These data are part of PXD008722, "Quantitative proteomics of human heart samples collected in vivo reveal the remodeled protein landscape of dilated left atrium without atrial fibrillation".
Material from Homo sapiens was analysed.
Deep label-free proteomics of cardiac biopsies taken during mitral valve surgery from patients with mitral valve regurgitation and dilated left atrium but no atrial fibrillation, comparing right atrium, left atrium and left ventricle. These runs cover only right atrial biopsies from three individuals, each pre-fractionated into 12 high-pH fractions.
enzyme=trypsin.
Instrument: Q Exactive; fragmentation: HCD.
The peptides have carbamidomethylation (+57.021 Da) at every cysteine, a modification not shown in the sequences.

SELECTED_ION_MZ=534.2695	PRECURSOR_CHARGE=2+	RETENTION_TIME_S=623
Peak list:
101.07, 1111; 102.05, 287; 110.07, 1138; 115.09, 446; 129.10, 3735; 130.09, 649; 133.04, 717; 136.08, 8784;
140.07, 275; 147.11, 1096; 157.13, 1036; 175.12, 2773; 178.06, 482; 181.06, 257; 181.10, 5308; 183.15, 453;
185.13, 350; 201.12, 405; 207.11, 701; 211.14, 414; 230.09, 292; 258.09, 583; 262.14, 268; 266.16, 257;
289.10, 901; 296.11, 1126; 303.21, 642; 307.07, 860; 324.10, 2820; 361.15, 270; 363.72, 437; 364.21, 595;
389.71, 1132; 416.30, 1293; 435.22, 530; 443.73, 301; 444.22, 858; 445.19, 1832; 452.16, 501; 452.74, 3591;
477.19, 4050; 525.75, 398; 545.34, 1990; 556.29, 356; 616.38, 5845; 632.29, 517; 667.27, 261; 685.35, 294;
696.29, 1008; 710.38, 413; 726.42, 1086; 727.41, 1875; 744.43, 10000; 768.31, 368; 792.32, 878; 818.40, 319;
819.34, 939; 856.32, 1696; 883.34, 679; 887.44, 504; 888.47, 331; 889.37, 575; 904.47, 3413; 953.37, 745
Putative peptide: YCQAELKR, probability 0.99
Chemical formula: C45H74N14O14S
Error: +1.4 ppm
Explained intensity: 59%
Bond coverage: 7 of 7
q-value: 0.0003
Order not shown by the fragments: none
Marked peaks:
101.07: Q immonium
102.05: E immonium
133.04: C(cam) immonium
136.08: Y immonium
175.12: y1
289.10: int(CQ)
296.11: a2
303.21: y2
324.10: b2
363.72: y6-H2O^2+
364.21: y6-NH3^2+
416.30: y3
443.73: y7-H2O^2+
444.22: y7-NH3^2+
452.16: b3
452.74: y7^2+
525.75: prec-NH3^2+
545.34: y4
616.38: y5
726.42: y6-H2O
727.41: y6-NH3
744.43: y6
887.44: y7-NH3
904.47: y7